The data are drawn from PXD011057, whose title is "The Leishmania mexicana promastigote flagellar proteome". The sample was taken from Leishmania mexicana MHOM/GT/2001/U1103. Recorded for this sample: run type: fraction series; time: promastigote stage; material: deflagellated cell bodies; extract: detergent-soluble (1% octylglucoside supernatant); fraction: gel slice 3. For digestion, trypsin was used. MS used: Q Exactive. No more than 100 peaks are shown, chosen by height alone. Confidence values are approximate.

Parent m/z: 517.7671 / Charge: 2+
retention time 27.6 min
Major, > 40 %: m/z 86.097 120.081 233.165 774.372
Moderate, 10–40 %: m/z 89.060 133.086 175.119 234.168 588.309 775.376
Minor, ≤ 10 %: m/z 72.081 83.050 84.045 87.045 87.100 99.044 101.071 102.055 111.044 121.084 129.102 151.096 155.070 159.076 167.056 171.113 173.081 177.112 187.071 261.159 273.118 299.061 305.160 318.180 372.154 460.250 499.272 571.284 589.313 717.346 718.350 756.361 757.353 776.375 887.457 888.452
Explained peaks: 175.119 (y1 +R) | 460.250 (y4 +GLD) | 588.309 (y5 +Q) | 717.346 (y6 +E) | 774.372 (y7 +G) | 887.457 (y8 +I) | 261.159 (b2 +FI) | 318.180 (b3 +G) | 273.118 (y2-17) | 571.284 (y5-17) | 756.361 (y7-18) | 757.353 (y7-17) | 233.165 (a2) | 159.076 (GE-28 internal) | 171.113 (IG internal) | 187.071 (GE internal) | 84.045 (immonium E-18) | 86.097 (immonium L/I) | 101.071 (immonium Q) | 102.055 (immonium E) | 120.081 (immonium F) | 87.100 (immonium L/I iso1) | 121.084 (immonium F iso1) | 234.168 (a2 iso1) | 589.313 (y5 iso1) | 718.350 (y6 iso1) | 775.376 (y7 iso1) | 776.375 (y7 iso2) | 888.452 (y8 iso1)
Rank 1: FIGEQGLDR
Confidence: firm, 99%
Modified residues: none | Molecular formula: C45H71N13O15 | Cleavages seen: 6 of 8 | From protein: Heat shock protein (LMXM_18_1370, E9ARS1) | Position in protein: 47-55 | Neutral mass: 1033.520 Da